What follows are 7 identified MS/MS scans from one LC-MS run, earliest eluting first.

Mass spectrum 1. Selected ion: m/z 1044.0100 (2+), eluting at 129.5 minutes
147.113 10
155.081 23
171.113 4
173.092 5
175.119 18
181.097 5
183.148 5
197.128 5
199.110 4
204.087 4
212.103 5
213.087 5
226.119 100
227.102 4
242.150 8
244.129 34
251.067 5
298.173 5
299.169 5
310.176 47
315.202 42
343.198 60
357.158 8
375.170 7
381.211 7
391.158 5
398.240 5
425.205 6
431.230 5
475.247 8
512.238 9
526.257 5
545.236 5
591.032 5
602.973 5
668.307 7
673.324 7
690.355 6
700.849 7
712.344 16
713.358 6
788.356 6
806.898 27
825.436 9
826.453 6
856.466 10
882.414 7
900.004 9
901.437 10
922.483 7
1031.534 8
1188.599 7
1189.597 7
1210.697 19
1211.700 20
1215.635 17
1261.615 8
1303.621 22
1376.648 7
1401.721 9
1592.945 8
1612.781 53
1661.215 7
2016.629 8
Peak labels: 147.113: y(1)+ +K | 310.176: y(2)+ +Y | 425.205: y(3)+ +D | 512.238: y(4)+ +S | 712.344: y(6)+ +SL | 825.436: y(7)+ +I | 1215.635: y(10)+ +FKD | 700.849: y(12)++ +GQ | 1612.781: y(14)+ +PD | 806.898: y(14)++ | 173.092: b(2)+ +AT | 244.129: b(3)+ +A | 343.198: b(4)+ +V | 155.081: b(2)-H2O+ | 226.119: b(3)-H2O+ | 668.307: b(7)-H2O+ | 315.202: a(4)+ | 171.113: internal AV | 213.087: internal PD | 545.236: internal PDGQF
Proposed sequence: ATAVMPDGQFKDISLSDYK with an M+1 precursor
Conf.: fairly confident
Not ruled out: none

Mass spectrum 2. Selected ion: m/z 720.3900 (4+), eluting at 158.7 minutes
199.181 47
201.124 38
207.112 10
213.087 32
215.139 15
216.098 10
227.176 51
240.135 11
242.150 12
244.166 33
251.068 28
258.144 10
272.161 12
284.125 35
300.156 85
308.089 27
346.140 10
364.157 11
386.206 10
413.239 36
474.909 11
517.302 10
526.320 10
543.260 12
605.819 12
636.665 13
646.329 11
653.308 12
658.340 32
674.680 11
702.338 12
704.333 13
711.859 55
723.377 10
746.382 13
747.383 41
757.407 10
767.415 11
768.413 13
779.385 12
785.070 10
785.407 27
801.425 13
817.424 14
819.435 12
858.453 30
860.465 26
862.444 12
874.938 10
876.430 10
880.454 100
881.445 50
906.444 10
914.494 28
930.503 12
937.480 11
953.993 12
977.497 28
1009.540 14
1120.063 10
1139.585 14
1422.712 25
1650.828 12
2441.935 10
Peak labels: 517.302: y(4)+ | 880.454: y(7)+ +PHE | 1139.585: y(9)+ +MK | 605.819: y(10)++ +A | 1422.712: y(12)+ +PD | 711.859: y(12)++ | 474.909: y(12)+++ | 1650.828: y(14)+ +DL | 953.993: y(16)++ +KQ | 1120.063: y(19)++ +FAN | 300.156: b(3)+ +DAI | 413.239: b(4)+ +I | 526.320: b(5)+ +L | 258.144: y(2)-H2O+ | 386.206: y(3)-H2O+ | 862.444: y(7)-H2O+ | 272.161: a(3)+ | 284.125: internal PDA | 543.260: internal PDAMK
Proposed sequence: DAIILIFANKQDLPDAMKPHEIQEK with an M+1 precursor
Conf.: fairly confident
Not ruled out: none

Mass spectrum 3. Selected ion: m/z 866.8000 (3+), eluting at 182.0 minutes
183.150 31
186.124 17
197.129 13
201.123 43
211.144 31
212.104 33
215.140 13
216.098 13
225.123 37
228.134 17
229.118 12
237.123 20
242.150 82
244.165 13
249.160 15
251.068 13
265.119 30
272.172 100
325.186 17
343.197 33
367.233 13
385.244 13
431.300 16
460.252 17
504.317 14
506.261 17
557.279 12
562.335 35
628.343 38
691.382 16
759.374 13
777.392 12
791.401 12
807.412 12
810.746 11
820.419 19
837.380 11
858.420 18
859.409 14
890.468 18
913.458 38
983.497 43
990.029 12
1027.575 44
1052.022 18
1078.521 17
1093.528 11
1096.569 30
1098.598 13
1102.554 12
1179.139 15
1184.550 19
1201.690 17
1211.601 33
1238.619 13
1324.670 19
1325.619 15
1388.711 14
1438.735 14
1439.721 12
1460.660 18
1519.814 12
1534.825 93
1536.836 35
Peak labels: 431.300: y(4)+ | 562.335: y(5)+ +M | 691.382: y(6)+ +E | 820.419: y(7)+ +E | 983.497: y(8)+ +Y | 1096.569: y(9)+ +L | 1211.601: y(10)+ +D | 1324.670: y(11)+ +I | 1534.825: y(13)+ +PI | 990.029: y(17)++ | 242.150: b(2)+ +IQ | 343.197: b(3)+ +T | 506.261: b(4)+ +Y | 225.123: b(2)-NH3+ | 325.186: b(3)-H2O+
Proposed sequence: IQTYLQSTKPIIDLYEEMGKVK with an M+1 precursor
Conf.: fairly confident
Not ruled out: none

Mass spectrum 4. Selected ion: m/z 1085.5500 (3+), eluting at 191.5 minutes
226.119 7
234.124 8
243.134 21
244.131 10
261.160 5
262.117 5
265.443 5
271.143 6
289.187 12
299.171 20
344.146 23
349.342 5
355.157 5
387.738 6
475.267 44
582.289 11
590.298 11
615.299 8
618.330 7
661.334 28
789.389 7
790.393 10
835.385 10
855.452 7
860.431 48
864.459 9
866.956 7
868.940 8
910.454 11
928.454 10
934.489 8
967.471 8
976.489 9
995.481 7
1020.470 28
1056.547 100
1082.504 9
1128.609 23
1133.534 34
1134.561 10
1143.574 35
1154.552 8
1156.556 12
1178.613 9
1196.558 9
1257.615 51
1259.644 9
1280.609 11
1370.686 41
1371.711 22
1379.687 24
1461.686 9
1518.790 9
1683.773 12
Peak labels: 289.187: y(3)+ +AAK | 475.267: y(4)+ +W | 590.298: y(5)+ +D | 661.334: y(6)+ +A | 789.389: y(7)+ +Q | 860.431: y(8)+ +A | 1056.547: y(10)+ +PV | 1143.574: y(11)+ +S | 1257.615: y(12)+ +N | 1370.686: y(13)+ +I | 299.171: b(3)+ +GQL | 1020.470: b(9)+ | 1133.534: b(10)+ +L | 1280.609: b(11)+ +F | 1379.687: b(12)+ +V | 868.940: b(15)++ +DKN | 234.124: internal NF-CO | 244.131: internal DK | 261.160: internal FL | 262.117: internal NF | 582.289: internal PVAQAD | 790.393: y(7)+ iso1
Proposed sequence: GQLSDDEKFLFVDKNFINSPVAQADWAAK with an M+1 precursor
Conf.: fairly confident
Not ruled out: none

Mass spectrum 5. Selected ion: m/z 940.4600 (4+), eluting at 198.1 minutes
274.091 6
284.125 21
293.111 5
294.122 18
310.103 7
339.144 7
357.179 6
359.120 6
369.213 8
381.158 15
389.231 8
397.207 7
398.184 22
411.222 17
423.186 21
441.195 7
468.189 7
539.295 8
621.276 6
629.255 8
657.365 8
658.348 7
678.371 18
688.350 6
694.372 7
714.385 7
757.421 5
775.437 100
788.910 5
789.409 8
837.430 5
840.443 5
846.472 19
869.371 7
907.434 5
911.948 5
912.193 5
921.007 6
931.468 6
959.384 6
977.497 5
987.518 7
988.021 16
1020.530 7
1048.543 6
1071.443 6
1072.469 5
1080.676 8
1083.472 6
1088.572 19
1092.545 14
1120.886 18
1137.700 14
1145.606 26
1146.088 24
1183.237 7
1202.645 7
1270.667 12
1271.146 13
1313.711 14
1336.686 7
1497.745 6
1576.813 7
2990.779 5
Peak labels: 411.222: y(3)+ +YTK | 678.371: y(6)+ +PGL | 775.437: y(7)+ +P | 846.472: y(8)+ +A | 1088.572: y(10)+ +NQ | 1313.711: y(12)+ +PK | 657.365: y(12)++ | 714.385: y(13)++ +N | 1020.530: y(19)++ | 1145.606: y(21)++ +SY | 1270.667: y(23)++ +HI | 1120.886: y(30)+++ | 398.184: b(3)+ +NPW | 757.421: y(7)-H2O+ | 381.158: b(3)-NH3+ | 468.189: b(4)-NH3+ | 293.111: internal YE | 357.179: internal ENL | 359.120: internal DEN | 539.295: internal PKNQA
Proposed sequence: NPWSMDENLMHISYEAGILENPKNQAPPGLYTK with an M+1 precursor
Conf.: fairly confident
Not ruled out: none

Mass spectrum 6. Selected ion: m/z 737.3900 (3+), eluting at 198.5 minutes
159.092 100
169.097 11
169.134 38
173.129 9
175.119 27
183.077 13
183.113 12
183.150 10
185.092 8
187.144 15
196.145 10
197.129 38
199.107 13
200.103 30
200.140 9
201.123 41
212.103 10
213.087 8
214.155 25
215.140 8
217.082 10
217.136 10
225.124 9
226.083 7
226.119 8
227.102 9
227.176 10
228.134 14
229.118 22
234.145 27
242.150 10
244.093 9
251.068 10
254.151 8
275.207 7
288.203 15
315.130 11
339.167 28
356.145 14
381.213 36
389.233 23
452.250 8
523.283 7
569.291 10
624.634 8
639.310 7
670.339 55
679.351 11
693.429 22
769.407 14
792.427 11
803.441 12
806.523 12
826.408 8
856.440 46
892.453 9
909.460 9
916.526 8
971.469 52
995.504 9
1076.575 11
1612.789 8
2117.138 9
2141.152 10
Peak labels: 234.145: y(2)+ +SK | 381.213: y(3)+ +F | 569.291: y(5)+ +ST | 670.339: y(6)+ +T | 769.407: y(7)+ +V | 856.440: y(8)+ +S | 971.469: y(9)+ +D | 1612.789: y(14)+ | 242.150: b(2)+ +QL | 225.124: b(2)-NH3+ | 339.167: b(3)-NH3+ | 452.250: b(4)-NH3+ | 693.429: b(6)-NH3+ | 214.155: a(2)+ | 173.129: internal VT-CO | 183.113: internal VT-H2O | 200.140: internal LN-CO | 201.123: internal VT | 227.176: internal LL | 228.134: internal LN | 229.118: internal LD | 159.092: Imm-W
Proposed sequence: QLNLKLLDNWDSVTSTFSK with an M+1 precursor
Conf.: fairly confident
Not ruled out: none

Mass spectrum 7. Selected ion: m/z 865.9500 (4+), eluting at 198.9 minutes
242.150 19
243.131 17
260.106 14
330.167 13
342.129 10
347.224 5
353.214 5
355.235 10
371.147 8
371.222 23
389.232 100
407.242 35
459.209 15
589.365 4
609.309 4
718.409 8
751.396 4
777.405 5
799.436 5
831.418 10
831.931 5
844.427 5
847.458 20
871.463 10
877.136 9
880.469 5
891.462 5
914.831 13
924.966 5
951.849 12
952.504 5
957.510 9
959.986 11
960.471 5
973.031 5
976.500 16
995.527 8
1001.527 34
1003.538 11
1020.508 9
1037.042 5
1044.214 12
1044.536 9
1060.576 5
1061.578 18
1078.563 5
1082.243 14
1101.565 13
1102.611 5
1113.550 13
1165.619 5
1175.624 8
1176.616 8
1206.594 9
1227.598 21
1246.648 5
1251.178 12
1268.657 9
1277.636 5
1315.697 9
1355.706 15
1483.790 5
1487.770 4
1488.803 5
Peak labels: 589.365: y(5)+ | 718.409: y(6)+ +E | 847.458: y(7)+ +E | 976.500: y(8)+ +E | 1113.550: y(9)+ +H | 1227.598: y(10)+ +N | 1355.706: y(11)+ +K | 1483.790: y(12)+ +K | 880.469: y(14)++ +YL | 1037.042: y(17)++ +ELA | 1101.565: y(18)++ +E | 1165.619: y(19)++ +K | 777.405: y(19)+++ | 877.136: y(22)+++ +EGL | 914.831: y(23)+++ +I | 957.510: y(24)+++ +Q | 1044.214: y(26)+++ +EM | 330.167: b(3)+ +TDL | 459.209: b(4)+ +E | 871.463: y(14)-H2O++ | 1044.536: b(18)-NH3++
Proposed sequence: TDLEMQIEGLKEELAYLKKNHEEEISTLR with an M+1 precursor
Conf.: fairly confident
Not ruled out: none

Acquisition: Organism(s): Homo sapiens. Conditions of this sample: material: colon mucosa biopsy (sigmoid); clinical group: ulcerative colitis (non-inflamed tissue); method: nanoLC C18, Q Exactive Plus, positive DDA, label-free. Peptides were generated by digestion with trypsin. Ion dissociation was performed by HCD.